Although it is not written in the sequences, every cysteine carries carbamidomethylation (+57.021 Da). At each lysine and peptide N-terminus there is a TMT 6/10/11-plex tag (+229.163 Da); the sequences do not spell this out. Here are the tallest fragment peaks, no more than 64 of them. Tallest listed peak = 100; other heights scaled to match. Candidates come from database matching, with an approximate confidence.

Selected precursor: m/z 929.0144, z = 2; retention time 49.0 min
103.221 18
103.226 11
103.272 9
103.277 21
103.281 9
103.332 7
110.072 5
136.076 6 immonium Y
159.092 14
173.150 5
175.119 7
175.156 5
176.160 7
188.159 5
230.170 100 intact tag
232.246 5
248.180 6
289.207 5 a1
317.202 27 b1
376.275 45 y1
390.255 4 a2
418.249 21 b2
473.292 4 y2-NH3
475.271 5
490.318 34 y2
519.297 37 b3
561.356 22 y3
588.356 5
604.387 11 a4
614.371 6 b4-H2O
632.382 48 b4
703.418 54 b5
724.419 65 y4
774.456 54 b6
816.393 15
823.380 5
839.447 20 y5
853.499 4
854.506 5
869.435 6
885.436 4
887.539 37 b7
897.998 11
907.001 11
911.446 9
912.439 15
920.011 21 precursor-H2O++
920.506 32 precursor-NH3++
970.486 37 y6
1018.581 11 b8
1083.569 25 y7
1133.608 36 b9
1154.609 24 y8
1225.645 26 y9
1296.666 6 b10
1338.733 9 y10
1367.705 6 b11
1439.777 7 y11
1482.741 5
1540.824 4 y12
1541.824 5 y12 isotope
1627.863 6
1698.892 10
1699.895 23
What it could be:
1. STTLAAIMDYANK: 0.99
Modifications: only the fixed ones
Theoretical neutral mass: 1856.0119 Da
Share of listed intensity explained: 76%
Backbone bonds with an ion: 12 of 12
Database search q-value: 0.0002
Protein match: Type IV pili twitching motility protein PilT (DQK91_14975, A0A6P1ZDP4)
Position in protein: 138-150
Protein's organism: Oceanidesulfovibrio marinus
Neutral mass: 1856.014 Da
Order not fixed by the main ion series: none

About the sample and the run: Sample: Oceanidesulfovibrio marinus. Sample details: run type: fraction series; strain: CS1; material: cells. The digestion used trypsin. The instrument was Q Exactive Plus, and the fragmentation method was HCD.